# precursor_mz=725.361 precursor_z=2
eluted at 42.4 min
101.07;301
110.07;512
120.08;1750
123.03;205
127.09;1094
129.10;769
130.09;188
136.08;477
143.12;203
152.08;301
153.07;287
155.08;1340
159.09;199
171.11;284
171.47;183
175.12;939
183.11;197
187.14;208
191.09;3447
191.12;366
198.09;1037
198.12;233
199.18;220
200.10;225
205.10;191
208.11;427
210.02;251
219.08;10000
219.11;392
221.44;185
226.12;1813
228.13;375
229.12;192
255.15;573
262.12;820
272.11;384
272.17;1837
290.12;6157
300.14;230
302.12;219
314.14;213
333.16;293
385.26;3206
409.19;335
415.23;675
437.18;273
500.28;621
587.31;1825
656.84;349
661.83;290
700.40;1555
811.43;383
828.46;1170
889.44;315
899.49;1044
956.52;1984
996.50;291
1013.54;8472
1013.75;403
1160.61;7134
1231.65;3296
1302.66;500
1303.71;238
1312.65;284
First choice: M(ox)AAFGGAQLSDLPR
How sure: firm
Theoretical neutral mass: 1448.7082 Da
Matched intensity: 83%
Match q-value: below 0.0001
Protein match: PPM-type phosphatase domain-containing protein (FUG_LOCUS472481, A0A4E9EHS7)
Position in protein: 240-253
Measured neutral mass: 1448.707 Da
Order not shown by the fragments: M1-A2
Peak annotations:
101.07;301 "Imm-Q"
110.07;512 "unassigned"
120.08;1750 "Imm-F"
123.03;205 "unassigned"
127.09;1094 "unassigned"
129.10;769 "unassigned"
130.09;188 "unassigned"
136.08;477 "unassigned"
143.12;203 "unassigned"
152.08;301 "unassigned"
153.07;287 "unassigned"
155.08;1340 "b2-64"
159.09;199 "unassigned"
171.11;284 "unassigned"
171.47;183 "unassigned"
175.12;939 "y1"
183.11;197 "unassigned"
187.14;208 "unassigned"
191.09;3447 "a2"
191.12;366 "AF-28 internal"
198.09;1037 "unassigned"
198.12;233 "unassigned"
199.18;220 "unassigned"
200.10;225 "AQ internal"
205.10;191 "FG internal"
208.11;427 "unassigned"
210.02;251 "unassigned"
219.08;10000 "b2"
219.11;392 "AF internal"
221.44;185 "unassigned"
226.12;1813 "b3-64"
228.13;375 "unassigned"
229.12;192 "unassigned"
255.15;573 "y2-17"
262.12;820 "a3"
272.11;384 "b3-18"
272.17;1837 "y2"
290.12;6157 "b3"
300.14;230 "unassigned"
302.12;219 "unassigned"
314.14;213 "unassigned"
333.16;293 "AFGG internal"
385.26;3206 "y3"
409.19;335 "unassigned"
415.23;675 "unassigned"
437.18;273 "b4"
500.28;621 "y4"
587.31;1825 "y5"
656.84;349 "unassigned"
661.83;290 "unassigned"
700.40;1555 "y6"
811.43;383 "y7-17"
828.46;1170 "y7"
889.44;315 "unassigned"
899.49;1044 "y8"
956.52;1984 "y9"
996.50;291 "unassigned"
1013.54;8472 "y10"
1013.75;403 "unassigned"
1160.61;7134 "y11"
1231.65;3296 "y12"
1302.66;500 "unassigned"
1303.71;238 "unassigned"
1312.65;284 "unassigned"

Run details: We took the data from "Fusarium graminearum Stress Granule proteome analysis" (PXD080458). Sampled organism(s): Fusarium graminearum. Digestion of the proteins employed trypsin. Measurements were performed with Q Exactive as the instrument.